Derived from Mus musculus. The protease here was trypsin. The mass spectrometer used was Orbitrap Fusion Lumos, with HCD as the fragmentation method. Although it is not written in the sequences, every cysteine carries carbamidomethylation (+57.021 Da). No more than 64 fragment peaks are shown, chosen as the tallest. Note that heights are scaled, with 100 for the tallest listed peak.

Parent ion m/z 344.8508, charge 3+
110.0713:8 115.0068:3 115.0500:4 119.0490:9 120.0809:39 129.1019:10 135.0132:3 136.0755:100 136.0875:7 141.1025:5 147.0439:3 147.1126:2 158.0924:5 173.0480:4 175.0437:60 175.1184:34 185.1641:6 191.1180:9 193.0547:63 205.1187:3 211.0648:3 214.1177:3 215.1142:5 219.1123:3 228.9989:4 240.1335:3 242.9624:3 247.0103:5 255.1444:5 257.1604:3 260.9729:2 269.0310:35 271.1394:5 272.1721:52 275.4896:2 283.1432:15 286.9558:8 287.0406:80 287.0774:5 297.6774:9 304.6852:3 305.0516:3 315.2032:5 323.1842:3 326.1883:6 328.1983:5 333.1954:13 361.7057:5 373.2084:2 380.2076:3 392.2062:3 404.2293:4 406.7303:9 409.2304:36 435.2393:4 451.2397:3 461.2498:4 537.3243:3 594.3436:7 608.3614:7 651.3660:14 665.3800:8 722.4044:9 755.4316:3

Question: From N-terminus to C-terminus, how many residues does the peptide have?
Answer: 7 residues.

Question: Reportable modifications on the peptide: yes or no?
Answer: Yes, it carries a diglycine remnant of ubiquitin on K4.

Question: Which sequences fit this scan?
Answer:
- YFAK[+114.0429]HPR: confident, 99%

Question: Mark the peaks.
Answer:
- imm. H, 110.0713
- imm. F, 120.0809
- imm. Y, 136.0755
- y1-NH3, 158.0924
- y1, 175.1184
- int FA-CO, 191.1180
- y3++, 205.1187
- int FA, 219.1123
- y2-NH3, 255.1444
- y2, 272.1721
- a2, 283.1432
- y4++, 326.1883
- y5++, 361.7057
- y3-NH3, 392.2062
- y3, 409.2304
- y6++, 435.2393
- int AK[+114.0429]H, 451.2397
- int FAK[+114.0429], 461.2498
- y4, 651.3660
- y5, 722.4044

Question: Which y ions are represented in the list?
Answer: y1, y2, y3, y4, y5 and y6.

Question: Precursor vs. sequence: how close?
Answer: The calculated m/z equals 344.8506; accordingly, the error equals +0.5 ppm.